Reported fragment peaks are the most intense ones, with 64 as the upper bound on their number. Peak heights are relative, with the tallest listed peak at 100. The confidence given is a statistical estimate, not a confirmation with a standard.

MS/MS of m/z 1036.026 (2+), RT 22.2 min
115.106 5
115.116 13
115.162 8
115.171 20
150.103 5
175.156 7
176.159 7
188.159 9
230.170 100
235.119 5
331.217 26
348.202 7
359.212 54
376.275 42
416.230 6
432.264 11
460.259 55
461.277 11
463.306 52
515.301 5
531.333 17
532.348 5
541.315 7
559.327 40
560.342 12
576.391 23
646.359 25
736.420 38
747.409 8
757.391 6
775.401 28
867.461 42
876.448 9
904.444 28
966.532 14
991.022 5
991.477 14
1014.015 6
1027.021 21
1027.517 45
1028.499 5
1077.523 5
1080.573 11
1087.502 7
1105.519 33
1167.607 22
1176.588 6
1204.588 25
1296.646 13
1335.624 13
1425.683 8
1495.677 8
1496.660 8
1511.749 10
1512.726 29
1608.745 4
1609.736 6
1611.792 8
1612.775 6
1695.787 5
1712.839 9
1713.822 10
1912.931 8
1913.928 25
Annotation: 376.275 is y(1) +K(tmt); 463.306 is y(2) +S; 576.391 is y(3) +L; 736.420 is y(4) +C(cam); 867.461 is y(5) +M; 966.532 is y(6) +V; 1080.573 is y(7) +N; 1167.607 is y(8) +S; 1296.646 is y(9) +E; 1425.683 is y(10) +E; 1512.726 is y(11) +S; 1611.792 is y(12) +V; 1712.839 is y(13) +T; 359.212 is b(1) +(tmt)-E; 460.259 is b(2) +T; 559.327 is b(3) +V; 646.359 is b(4) +S; 775.401 is b(5) +E; 904.444 is b(6) +E; 991.477 is b(7) +S; 1105.519 is b(8) +N; 1204.588 is b(9) +V; 1335.624 is b(10) +M; 1608.745 is b(12) +C(cam)L; 1695.787 is b(13) +S; 541.315 is b(3)-H2O; 757.391 is b(5)-H2O; 1087.502 is b(8)-H2O; 331.217 is a(1); 432.264 is a(2); 531.333 is a(3); 747.409 is a(5); 876.448 is a(6); 1077.523 is a(8); 1176.588 is a(9); 1027.021 is precursor-H2O++; 1027.517 is precursor-NH3++; 230.170 is intact tag; 1609.736 is b(12) iso1
Best candidate: (tmt)-ETVSEESNVMC(cam)LSK(tmt)
Posterior probability: 0.99
Chemical formula: C80[13C]8H149N19[15N]2O31S2 | Intensity explained: 81% | Cleavages seen: 13 of 13 | Neutral mass: 2070.037 Da | Residues whose order the peaks leave open: none

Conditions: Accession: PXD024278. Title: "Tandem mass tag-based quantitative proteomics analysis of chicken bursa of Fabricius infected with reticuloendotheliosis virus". The sample analysed here came from Gallus gallus. Experimental condition: strain: specific-pathogen-free chicken; material: bursa of Fabricius; fraction: 5. Digestion was done with trypsin. MS/MS on Q Exactive Plus, fragmentation by HCD.